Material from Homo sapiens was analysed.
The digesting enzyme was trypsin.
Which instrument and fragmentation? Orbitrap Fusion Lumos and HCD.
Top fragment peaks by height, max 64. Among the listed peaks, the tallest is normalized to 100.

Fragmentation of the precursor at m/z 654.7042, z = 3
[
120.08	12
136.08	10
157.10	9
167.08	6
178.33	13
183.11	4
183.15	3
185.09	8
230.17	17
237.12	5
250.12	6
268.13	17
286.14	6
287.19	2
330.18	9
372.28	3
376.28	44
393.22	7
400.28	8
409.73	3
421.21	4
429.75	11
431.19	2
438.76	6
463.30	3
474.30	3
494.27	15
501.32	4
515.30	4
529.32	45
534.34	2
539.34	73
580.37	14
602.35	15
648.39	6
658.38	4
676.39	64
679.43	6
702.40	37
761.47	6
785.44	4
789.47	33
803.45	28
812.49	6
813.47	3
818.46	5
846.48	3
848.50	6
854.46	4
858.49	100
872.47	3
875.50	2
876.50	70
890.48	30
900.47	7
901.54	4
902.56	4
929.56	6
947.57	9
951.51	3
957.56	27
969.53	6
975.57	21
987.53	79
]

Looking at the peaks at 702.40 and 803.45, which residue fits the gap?
Gap: 101.05 | Match: threonine (T) | Residue mass: 101.05

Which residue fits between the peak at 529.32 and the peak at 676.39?
Subtraction gives 147.07, which matches the residue mass of phenylalanine (F) (147.07).

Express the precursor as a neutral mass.
(m/z − 1.00728) × 3 = 1961.091 Da.

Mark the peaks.
376.28: y1 +K[+229.1629], 539.34: y2 +Y, 702.40: y3 +Y, 803.45: y4 +T, 890.48: y5 +S, 987.53: y6 +P, 494.27: y6^2+, 287.19: b1 +[+229.1629]-G, 400.28: b2 +L, 529.32: b3 +E, 676.39: b4 +F, 789.47: b5 +L, 876.50: b6 +S, 975.57: b7 +V, 785.44: y4-H2O, 393.22: y4-H2O^2+, 872.47: y5-H2O, 969.53: y6-H2O, 658.38: b4-H2O, 858.49: b6-H2O, 957.56: b7-H2O, 372.28: a2, 501.32: a3, 648.39: a4, 761.47: a5, 848.50: a6, 947.57: a7, 157.10: int(PS-CO), 167.08: int(PS-H2O), 185.09: int(PS), 268.13: int(PST-H2O), 286.14: int(PST), 120.08: Imm-F, 136.08: Imm-Y, 230.17: whole tag

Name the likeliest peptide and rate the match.
1) [+229.1629]-GLEFLSVPSTYYK[+229.1629] - very strong

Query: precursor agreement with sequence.
The calculated value is m/z 654.7045, and the resulting error is -0.4 ppm.

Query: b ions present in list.
b1, b2, b3, b4, b5, b6 and b7.

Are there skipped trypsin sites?
Zero.

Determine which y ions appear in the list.
y1, y2, y3, y4, y5 and y6.